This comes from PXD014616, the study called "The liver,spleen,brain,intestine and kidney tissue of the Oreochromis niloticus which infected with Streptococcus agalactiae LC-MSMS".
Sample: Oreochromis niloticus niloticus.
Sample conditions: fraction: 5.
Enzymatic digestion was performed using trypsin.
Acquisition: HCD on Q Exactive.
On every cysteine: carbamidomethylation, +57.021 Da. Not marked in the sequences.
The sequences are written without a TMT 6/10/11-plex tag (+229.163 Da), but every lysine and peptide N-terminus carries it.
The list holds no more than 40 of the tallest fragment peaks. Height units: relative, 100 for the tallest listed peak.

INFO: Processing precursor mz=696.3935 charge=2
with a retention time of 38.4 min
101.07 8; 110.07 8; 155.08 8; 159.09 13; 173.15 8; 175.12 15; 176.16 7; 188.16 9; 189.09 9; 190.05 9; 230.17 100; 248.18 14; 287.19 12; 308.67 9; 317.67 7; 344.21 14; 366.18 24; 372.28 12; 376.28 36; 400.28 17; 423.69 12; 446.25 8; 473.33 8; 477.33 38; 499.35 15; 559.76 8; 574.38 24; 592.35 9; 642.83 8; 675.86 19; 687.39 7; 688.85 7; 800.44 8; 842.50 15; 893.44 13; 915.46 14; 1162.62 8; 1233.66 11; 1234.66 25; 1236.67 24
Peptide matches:
#1 GLVGEDDTK, very strong, 99%
Modifications: only the fixed ones
Chemical formula: C54[13C]8H104N12[15N]2O21
Monoisotopic mass: 1390.7710 Da
Intensity explained: 45%
Backbone bonds with an ion: 6 of 8
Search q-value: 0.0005
Protein's organism: Oreochromis niloticus
Measured neutral mass: 1390.772 Da
Fragment ions: {"230.17": "whole tag", "287.19": "b1", "372.28": "a2", "376.28": "y1", "400.28": "b2", "477.33": "y2", "499.35": "b3", "592.35": "y3", "687.39": "prec-18^2+", "800.44": "b6", "893.44": "y6", "915.46": "b7"}